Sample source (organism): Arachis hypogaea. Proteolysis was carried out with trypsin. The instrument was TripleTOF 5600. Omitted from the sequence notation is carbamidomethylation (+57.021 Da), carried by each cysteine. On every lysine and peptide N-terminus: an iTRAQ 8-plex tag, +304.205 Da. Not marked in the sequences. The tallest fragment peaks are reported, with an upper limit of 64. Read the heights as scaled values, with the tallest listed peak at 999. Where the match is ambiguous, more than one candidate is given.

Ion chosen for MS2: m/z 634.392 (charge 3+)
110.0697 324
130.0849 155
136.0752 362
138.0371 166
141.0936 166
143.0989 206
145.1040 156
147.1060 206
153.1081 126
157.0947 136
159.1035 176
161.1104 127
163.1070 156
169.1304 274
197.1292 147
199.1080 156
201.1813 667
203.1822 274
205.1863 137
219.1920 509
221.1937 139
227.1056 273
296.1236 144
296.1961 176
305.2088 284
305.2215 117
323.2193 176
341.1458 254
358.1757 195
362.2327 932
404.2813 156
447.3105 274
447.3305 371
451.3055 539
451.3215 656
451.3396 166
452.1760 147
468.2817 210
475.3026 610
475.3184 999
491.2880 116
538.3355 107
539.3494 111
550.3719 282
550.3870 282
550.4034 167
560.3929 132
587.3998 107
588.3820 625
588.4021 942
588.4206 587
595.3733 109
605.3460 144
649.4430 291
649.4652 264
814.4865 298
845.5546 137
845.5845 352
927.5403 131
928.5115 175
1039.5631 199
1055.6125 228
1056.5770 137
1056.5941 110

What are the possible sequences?
GILPENQPVVVK 0.99

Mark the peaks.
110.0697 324 ?
130.0849 155 ?
136.0752 362 ?
138.0371 166 ?
141.0936 166 ?
143.0989 206 ?
145.1040 156 ?
147.1060 206 ?
153.1081 126 ?
157.0947 136 ?
159.1035 176 ?
161.1104 127 ?
163.1070 156 ?
169.1304 274 ?
197.1292 147 ?
199.1080 156 ?
201.1813 667 ?
203.1822 274 ?
205.1863 137 ?
219.1920 509 ?
221.1937 139 ?
227.1056 273 ?
296.1236 144 ?
296.1961 176 PVV internal
305.2088 284 ?
305.2215 117 ?
323.2193 176 ?
341.1458 254 PEN internal
358.1757 195 ?
362.2327 932 b1
404.2813 156 ?
447.3105 274 ?
447.3305 371 a2
451.3055 539 ?
451.3215 656 y1
451.3396 166 ?
452.1760 147 ?
468.2817 210 ?
475.3026 610 ?
475.3184 999 b2
491.2880 116 ?
538.3355 107 ?
539.3494 111 ?
550.3719 282 ?
550.3870 282 y2
550.4034 167 ?
560.3929 132 ?
587.3998 107 ?
588.3820 625 ?
588.4021 942 b3
588.4206 587 ?
595.3733 109 ?
605.3460 144 ?
649.4430 291 ?
649.4652 264 y3
814.4865 298 b5
845.5546 137 ?
845.5845 352 y5
927.5403 131 ?
928.5115 175 ?
1039.5631 199 b7-17
1055.6125 228 ?
1056.5770 137 ?
1056.5941 110 b7

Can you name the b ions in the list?
b1, b2, b3, b5 and b7.